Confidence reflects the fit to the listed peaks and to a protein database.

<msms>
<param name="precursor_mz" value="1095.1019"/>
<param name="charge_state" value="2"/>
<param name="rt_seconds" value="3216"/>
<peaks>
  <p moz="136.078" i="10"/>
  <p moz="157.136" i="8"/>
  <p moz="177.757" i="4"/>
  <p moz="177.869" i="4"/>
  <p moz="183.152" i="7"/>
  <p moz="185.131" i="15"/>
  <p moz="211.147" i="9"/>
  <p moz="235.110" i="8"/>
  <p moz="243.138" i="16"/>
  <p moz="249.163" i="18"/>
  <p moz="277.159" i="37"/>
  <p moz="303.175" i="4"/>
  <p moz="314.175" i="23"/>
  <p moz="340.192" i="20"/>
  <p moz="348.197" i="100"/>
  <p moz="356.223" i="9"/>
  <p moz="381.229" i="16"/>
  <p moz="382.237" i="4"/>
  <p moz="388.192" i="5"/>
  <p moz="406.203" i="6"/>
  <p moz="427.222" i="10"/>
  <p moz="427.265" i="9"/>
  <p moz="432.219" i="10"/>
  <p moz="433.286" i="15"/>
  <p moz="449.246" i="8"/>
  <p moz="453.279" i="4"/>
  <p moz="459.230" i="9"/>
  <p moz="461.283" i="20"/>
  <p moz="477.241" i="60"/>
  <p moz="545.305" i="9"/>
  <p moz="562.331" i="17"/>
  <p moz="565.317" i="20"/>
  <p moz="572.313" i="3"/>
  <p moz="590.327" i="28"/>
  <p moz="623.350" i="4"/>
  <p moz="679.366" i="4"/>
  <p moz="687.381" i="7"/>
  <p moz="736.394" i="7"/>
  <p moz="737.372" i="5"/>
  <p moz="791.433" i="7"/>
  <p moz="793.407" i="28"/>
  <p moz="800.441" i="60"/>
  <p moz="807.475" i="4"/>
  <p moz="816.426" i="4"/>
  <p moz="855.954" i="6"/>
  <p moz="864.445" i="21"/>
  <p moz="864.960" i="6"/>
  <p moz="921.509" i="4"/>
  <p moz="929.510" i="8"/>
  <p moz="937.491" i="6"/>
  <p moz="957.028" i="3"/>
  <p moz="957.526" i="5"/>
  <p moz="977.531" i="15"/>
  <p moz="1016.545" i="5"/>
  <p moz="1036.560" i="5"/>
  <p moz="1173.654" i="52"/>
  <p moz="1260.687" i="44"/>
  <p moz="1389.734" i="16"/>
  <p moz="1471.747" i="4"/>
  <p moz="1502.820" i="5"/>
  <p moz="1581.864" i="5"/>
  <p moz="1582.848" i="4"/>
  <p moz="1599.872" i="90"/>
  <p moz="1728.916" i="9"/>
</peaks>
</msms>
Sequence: IYALEPLESPVLAGGNPSPHK - 0.99
Modified residues: none
Molecular formula: C100H157N25O30
Theoretical neutral mass: 2188.1528 Da
Error: +16.6 ppm
Bonds covered: 14 of 20
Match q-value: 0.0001
Source protein: Cysteine synthase (cysK, A0A2X0PVX8)
Species: Brochothrix thermosphacta
Measured neutral mass: 2188.189 Da
Peaks accounted for:
mz,ion
136.08,Y immonium
157.14,internal AL-CO
183.15,internal PL-CO
185.13,internal AL
211.15,internal PL
235.11,internal YA
243.14,internal LE
249.16,a2
277.16,b2
314.18,internal ALE
340.19,internal LEP
348.20,b3
381.23,y3
427.22,internal PLES
433.29,a4
453.28,internal LEPL
461.28,b4
477.24,internal YALE
562.33,a5
565.32,y5
572.31,b5-H2O
590.33,b5
623.35,internal PLESPV
679.37,y6
687.38,b6
791.43,y16-H2O^2+
793.41,y8
800.44,y16^2+
855.95,y17-H2O^2+
864.45,y9
864.96,y17^2+
921.51,y18^2+
929.51,b8
957.03,y19^2+
957.53,y19^2+ isotope
977.53,y10
1016.55,b9
1173.65,y12
1260.69,y13
1389.73,y14
1502.82,y15
1581.86,y16-H2O
1582.85,y16-NH3
1599.87,y16
1728.92,y17

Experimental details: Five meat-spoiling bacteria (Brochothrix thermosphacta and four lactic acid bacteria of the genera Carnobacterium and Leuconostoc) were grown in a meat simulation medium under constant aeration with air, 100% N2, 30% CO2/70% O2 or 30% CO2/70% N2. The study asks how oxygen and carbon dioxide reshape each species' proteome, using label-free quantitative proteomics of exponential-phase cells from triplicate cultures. Recorded for this sample: material: bacterial cells; medium: meat simulation medium; time: exponential growth phase. Digested with trypsin. How were the spectra acquired? On Q Exactive HF-X, using HCD.